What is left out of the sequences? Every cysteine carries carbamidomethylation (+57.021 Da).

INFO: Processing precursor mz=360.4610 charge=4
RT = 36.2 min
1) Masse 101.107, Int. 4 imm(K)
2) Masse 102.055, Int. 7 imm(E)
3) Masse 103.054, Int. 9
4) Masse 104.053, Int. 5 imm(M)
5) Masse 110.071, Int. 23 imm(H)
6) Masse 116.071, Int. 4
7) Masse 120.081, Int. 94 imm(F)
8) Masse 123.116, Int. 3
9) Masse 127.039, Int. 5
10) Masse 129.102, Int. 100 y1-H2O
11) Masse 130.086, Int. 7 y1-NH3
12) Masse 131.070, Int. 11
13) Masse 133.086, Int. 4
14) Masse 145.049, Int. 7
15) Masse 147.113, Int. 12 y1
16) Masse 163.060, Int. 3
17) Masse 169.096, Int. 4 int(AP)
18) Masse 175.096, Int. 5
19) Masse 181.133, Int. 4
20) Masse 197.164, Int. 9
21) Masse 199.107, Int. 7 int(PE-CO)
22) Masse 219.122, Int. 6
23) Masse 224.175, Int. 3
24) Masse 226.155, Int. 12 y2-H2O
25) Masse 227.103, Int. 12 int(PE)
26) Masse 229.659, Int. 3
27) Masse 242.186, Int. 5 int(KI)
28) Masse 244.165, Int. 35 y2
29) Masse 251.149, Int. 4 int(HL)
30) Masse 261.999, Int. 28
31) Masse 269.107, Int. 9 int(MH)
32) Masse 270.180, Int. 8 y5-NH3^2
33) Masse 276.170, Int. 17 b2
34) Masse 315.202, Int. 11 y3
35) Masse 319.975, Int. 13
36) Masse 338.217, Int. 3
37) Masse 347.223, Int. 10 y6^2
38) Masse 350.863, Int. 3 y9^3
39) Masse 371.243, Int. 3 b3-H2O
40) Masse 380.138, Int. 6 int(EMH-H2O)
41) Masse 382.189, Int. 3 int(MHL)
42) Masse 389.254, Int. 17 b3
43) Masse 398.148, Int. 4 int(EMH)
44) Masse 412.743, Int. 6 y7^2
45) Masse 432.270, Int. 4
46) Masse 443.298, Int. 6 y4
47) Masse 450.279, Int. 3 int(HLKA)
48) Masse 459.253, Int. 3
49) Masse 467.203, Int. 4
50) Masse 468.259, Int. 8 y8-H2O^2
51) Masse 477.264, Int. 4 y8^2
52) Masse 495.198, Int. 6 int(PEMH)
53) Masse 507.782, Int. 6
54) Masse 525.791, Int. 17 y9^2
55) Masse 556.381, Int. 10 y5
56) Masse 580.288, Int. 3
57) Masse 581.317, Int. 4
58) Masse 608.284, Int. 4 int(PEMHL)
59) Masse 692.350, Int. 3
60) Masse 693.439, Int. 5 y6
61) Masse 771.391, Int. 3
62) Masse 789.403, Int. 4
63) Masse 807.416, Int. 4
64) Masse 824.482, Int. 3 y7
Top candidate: FKIPEMHLKAPK
Probability: 0.99
Modifications: none | Chemical formula: C68H111N17O15S | Error: -1.2 ppm | Backbone bonds with an ion: 10 of 11 | From protein: Neuroblast differentiation-associated protein AHNAK (AHNAK, Q09666) | Protein's organism: Homo sapiens | Neutral mass: 1437.815 Da | Stretches of unproven order: F1-K2

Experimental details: Species of origin: Homo sapiens. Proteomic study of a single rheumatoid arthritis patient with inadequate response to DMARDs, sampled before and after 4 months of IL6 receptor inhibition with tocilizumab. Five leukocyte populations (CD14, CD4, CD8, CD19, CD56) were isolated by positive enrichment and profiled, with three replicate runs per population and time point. Protease used: trypsin. Fragmentation by HCD.